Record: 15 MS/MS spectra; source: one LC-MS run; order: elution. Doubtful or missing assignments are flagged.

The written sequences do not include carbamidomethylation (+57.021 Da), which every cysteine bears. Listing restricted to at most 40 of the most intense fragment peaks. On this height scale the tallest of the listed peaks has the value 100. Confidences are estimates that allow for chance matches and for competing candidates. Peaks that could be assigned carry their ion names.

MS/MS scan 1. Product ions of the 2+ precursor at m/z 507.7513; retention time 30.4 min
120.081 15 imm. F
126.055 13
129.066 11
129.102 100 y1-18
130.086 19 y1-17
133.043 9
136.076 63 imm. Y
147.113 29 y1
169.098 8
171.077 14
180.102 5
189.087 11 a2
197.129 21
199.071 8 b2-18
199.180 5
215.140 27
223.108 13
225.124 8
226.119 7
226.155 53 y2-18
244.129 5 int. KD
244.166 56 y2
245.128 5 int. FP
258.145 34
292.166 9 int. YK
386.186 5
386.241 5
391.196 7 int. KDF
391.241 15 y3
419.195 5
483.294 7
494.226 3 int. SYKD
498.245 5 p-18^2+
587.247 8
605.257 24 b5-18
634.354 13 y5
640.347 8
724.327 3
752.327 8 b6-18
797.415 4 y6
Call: ESYKDFPK picked at isotope +1
Certainty: 99%
Mods: none
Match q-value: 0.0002
Protein's organism: Treponema denticola

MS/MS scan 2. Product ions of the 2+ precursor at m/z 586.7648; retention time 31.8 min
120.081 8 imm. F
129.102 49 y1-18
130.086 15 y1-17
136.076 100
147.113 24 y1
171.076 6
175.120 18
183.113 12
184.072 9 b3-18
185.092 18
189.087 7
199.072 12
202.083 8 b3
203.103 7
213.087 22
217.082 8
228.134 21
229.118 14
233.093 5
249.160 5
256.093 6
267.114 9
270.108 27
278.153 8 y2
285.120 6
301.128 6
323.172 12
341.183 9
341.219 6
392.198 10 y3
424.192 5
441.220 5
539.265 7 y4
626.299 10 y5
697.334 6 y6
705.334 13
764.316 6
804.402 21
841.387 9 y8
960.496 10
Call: GGSEGSASFNMK picked at isotope +1
Certainty: 90%
Mods: none
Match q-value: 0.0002
Protein's organism: Treponema denticola

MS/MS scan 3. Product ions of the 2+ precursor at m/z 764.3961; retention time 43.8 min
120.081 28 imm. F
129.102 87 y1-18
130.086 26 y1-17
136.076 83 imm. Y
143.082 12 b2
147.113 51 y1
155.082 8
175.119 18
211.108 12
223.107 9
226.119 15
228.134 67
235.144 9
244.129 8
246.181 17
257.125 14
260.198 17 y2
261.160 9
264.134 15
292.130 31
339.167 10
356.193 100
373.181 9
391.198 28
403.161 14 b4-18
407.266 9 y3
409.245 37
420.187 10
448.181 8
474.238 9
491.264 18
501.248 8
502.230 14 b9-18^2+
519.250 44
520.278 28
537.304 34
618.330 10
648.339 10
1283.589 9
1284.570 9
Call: AAYDKTENQVFLK picked at isotope +1
Certainty: 60%

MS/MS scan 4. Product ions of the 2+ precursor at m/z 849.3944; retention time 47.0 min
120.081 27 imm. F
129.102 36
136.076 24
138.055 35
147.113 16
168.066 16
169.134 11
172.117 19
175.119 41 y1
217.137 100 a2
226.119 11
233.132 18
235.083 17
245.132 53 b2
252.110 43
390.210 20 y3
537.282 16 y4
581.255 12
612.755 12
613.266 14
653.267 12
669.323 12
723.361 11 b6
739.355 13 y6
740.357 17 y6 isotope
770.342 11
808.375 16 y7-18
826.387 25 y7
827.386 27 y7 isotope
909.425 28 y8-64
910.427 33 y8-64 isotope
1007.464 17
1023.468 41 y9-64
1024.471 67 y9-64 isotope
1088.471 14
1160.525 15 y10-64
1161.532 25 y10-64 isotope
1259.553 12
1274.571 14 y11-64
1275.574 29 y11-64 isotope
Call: MIINHNM[+15.9949]SAMFSQR picked at isotope +2
Certainty: 99%
Mods: oxidation on M7
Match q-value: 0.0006
Protein's organism: Treponema denticola

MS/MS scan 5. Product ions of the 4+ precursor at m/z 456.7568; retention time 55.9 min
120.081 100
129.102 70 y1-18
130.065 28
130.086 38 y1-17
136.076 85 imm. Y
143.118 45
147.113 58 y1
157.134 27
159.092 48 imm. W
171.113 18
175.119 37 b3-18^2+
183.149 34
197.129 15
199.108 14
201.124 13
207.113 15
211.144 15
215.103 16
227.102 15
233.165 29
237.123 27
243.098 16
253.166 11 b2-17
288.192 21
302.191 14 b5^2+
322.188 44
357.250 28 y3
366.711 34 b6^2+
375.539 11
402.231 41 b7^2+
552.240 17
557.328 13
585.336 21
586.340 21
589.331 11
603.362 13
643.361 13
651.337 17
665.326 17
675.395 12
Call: LRPVHEAYWNVTPIK picked at isotope +1
Certainty: 85%
Mods: none
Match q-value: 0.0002
Protein's organism: Treponema denticola

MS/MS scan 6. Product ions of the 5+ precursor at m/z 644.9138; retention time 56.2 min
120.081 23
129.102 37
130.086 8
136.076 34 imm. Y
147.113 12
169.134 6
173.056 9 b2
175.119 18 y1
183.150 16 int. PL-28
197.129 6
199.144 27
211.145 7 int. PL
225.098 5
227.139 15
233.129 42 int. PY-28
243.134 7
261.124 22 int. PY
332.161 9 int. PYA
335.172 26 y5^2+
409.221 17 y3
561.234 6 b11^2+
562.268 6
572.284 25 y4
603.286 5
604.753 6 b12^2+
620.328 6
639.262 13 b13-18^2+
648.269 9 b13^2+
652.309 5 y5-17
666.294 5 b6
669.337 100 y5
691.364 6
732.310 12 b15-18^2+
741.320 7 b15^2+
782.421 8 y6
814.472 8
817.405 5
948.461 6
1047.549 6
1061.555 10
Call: DGAHERPGDGESSVSYHGKPLPYLPYAYR picked at isotope +2
Certainty: 90%
Mods: none
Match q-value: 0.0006
Protein's organism: Treponema denticola

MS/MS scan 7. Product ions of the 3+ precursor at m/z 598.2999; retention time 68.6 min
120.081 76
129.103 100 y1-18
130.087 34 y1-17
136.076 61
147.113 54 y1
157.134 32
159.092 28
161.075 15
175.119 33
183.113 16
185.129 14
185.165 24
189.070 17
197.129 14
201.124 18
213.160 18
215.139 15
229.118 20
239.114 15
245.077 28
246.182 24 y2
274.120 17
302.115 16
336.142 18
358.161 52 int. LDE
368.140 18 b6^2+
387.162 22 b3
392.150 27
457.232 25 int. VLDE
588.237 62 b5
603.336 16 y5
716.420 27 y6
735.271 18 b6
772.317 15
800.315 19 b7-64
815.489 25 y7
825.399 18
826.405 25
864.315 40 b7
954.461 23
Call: RDDSNM[+15.9949]ELVLDEIVK picked at isotope +1
Certainty: 99%
Mods: oxidation on M6
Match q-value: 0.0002
Protein's organism: Treponema denticola

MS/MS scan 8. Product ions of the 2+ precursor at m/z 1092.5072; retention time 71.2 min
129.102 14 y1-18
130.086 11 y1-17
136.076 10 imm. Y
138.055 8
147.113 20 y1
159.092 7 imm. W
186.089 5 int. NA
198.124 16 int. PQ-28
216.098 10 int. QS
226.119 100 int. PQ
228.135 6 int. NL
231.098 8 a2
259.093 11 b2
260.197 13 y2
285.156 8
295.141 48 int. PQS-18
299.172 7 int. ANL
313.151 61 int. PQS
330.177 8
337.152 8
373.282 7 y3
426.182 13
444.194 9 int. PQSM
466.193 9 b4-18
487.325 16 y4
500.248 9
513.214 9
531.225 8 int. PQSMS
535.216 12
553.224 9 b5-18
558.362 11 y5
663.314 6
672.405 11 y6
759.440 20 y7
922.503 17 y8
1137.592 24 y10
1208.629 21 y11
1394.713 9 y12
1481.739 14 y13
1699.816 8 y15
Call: EEPQSMSWASQYSNANLIK picked at isotope +1
Certainty: 99%
Mods: none
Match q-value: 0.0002
Protein's organism: Treponema denticola

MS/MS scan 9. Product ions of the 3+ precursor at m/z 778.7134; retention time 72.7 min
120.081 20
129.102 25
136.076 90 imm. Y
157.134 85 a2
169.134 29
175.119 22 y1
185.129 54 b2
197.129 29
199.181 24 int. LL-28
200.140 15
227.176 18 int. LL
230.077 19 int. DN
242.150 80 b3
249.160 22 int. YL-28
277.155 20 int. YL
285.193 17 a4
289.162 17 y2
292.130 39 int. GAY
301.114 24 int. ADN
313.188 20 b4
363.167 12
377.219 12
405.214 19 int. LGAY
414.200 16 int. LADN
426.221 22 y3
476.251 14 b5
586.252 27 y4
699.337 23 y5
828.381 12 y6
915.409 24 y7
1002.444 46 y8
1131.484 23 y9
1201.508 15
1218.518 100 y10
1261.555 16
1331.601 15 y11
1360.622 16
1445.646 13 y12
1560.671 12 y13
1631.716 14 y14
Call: ALGAYLLADNISESSELCHNR picked at isotope +1
Certainty: 99%
Mods: only the fixed ones
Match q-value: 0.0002
Protein's organism: Treponema denticola

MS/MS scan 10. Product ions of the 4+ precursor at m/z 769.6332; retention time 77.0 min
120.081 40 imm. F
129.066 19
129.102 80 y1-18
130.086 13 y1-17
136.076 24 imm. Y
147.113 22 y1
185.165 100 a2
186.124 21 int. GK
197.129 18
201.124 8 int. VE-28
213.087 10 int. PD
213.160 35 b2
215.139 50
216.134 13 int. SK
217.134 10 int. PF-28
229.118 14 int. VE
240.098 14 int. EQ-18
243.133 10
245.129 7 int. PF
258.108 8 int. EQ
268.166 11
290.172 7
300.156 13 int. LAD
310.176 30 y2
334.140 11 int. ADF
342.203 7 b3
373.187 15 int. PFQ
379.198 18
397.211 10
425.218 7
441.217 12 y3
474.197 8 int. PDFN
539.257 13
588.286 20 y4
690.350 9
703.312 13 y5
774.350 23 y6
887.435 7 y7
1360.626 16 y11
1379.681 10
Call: LVEQGKNPFQLDSKEPDFNLADFMYK picked at isotope +2
Certainty: 90%
Mods: none
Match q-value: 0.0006
Protein's organism: Treponema denticola

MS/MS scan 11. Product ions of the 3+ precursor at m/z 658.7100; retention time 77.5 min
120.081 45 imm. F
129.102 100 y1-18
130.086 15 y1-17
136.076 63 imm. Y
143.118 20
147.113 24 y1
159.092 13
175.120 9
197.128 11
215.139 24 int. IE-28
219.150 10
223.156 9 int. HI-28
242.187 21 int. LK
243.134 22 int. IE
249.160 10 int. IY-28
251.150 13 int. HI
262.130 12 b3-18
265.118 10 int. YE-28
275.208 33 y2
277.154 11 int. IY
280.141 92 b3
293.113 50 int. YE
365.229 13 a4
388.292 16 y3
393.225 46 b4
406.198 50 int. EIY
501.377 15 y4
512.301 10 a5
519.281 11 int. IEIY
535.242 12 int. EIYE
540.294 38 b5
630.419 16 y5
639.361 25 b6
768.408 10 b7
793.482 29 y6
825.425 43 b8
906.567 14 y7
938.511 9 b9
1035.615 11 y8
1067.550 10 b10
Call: AAHIFVEGIEIYELLKK picked at isotope +1
Certainty: 99%
Mods: none
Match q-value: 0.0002
Protein's organism: Treponema denticola

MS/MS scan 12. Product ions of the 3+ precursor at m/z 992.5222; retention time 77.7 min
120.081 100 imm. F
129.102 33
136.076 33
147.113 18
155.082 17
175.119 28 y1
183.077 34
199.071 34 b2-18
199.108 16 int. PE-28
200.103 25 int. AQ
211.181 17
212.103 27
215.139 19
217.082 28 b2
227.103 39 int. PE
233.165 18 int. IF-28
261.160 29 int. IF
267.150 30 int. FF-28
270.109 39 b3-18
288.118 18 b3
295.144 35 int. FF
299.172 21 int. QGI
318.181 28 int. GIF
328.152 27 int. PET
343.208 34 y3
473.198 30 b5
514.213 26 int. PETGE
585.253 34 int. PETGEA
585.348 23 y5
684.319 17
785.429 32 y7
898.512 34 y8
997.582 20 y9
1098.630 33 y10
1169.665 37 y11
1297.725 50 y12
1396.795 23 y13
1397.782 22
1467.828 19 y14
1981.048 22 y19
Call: DTAQGIFFIPETGEAVQATVIAENKPAR picked at isotope +2
Certainty: 99%
Mods: none
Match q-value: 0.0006
Protein's organism: Treponema denticola

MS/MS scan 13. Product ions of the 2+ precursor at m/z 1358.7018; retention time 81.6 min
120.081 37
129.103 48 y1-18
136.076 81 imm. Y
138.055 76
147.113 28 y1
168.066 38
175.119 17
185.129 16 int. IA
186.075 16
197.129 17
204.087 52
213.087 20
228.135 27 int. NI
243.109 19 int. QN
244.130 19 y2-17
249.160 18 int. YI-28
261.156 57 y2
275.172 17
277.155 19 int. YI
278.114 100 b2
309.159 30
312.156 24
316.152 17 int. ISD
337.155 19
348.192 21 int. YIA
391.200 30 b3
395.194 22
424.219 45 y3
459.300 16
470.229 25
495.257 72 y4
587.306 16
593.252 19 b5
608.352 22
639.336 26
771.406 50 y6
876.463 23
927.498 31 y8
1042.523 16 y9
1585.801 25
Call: YNISDITAVILN[+0.9840]QNIDGVYIAYNK picked at isotope +1
Certainty: 45%
Alternative assignments: YNISDITAVILNQN[+0.9840]IDGVYIAYNK picked at isotope +1 - 30%; YNISDITAVILNQ[+0.9840]NIDGVYIAYNK picked at isotope +1 - 10%
Protein's organism: Treponema denticola

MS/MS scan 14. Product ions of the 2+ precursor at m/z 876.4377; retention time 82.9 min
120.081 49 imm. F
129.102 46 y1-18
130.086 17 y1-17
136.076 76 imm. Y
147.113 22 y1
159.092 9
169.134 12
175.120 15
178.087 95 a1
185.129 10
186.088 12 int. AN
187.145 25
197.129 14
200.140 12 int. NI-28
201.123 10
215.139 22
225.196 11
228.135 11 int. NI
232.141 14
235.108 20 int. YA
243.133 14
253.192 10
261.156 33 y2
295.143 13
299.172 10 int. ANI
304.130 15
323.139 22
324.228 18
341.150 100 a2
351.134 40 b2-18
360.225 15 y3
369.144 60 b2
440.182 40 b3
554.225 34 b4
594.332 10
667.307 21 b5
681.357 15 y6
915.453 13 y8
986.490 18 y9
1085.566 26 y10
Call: [+42.0106]-YYANIVASFSSFVNK
Certainty: 90%
Mods: acetylation on the N-terminus
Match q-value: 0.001
Protein's organism: Treponema denticola

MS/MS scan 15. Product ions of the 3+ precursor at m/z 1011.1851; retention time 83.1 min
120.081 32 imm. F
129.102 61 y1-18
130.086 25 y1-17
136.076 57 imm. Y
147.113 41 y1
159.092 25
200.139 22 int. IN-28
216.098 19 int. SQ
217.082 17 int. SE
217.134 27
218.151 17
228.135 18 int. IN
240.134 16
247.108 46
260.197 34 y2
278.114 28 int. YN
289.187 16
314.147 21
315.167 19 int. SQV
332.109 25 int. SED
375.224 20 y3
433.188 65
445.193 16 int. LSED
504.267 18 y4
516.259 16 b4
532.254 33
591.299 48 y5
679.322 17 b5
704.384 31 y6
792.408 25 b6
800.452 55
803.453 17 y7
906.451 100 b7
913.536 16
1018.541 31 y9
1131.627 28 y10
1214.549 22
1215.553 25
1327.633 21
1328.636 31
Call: MRVEYINPFSEAAYNILSQVLSEDIK picked at isotope +2
Certainty: 98%
Mods: none
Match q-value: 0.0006
Protein's organism: Treponema denticola

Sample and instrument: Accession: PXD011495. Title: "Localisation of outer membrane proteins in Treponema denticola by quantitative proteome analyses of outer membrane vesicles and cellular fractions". The sample under study is from Treponema denticola ATCC 35405. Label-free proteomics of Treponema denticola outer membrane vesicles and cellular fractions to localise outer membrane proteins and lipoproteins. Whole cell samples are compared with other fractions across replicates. SDS-PAGE for 6 min, in-gel trypsin digestion, Orbitrap (Q Exactive) LC-MS/MS, label-free quantification with MaxQuant. Sample details: strain: ATCC 35405. The proteins had been digested by trypsin. Instrument: Q Exactive (fragmentation by HCD).